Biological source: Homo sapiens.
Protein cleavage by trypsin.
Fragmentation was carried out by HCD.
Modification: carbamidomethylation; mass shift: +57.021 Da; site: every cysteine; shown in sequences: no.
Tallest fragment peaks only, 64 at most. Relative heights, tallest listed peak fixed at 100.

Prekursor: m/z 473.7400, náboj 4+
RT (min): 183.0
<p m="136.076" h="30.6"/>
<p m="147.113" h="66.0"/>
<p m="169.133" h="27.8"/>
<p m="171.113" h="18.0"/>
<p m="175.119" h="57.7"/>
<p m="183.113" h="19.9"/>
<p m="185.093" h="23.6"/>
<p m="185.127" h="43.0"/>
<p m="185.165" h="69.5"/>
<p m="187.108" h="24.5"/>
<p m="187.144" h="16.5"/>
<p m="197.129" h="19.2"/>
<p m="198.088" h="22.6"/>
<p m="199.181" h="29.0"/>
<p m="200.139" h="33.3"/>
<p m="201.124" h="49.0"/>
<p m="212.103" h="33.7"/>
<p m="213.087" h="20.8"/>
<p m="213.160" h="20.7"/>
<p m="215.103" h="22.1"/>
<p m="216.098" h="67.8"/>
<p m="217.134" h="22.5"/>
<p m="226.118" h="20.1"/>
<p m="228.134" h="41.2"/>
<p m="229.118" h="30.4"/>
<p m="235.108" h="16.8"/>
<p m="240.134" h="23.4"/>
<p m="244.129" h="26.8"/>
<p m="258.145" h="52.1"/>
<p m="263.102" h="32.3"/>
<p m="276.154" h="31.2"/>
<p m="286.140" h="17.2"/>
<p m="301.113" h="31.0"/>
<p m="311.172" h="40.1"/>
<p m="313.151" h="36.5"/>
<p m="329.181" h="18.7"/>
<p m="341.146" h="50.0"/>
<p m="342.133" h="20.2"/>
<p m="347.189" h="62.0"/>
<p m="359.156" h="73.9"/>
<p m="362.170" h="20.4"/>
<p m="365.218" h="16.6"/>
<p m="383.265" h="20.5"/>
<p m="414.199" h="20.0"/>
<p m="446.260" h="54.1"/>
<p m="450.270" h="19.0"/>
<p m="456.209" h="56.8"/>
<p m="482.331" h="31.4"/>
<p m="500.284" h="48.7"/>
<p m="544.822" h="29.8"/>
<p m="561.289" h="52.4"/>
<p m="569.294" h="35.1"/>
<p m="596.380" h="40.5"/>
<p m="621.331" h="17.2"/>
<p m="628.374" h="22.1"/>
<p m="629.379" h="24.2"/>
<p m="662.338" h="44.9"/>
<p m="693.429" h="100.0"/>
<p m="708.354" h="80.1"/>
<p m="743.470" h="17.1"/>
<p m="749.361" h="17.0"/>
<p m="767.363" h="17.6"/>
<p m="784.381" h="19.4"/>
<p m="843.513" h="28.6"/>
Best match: KDDPLTNLNTAFDVAEK at M+1
Match confidence: 55%
Could also be: KDDPLTNLN[+0.9840]TAFDVAEK - 30%
Protein: Alpha-actinin-1 (ACTN1, P12814)
Protein positions: 198-214
Fragment matches (best match): 147.113 y1 | 276.154 y2 | 347.189 y3 | 446.260 y4 | 561.289 y5 | 708.354 y6 | 244.129 b2 | 359.156 b3 | 456.209 b4 | 569.294 b5 | 784.381 b7 | 258.145 y2-H2O | 329.181 y3-H2O | 226.118 b2-H2O | 341.146 b3-H2O | 342.133 b3-NH3 | 767.363 b7-NH3 | 286.140 DVA internal | 362.170 FDV internal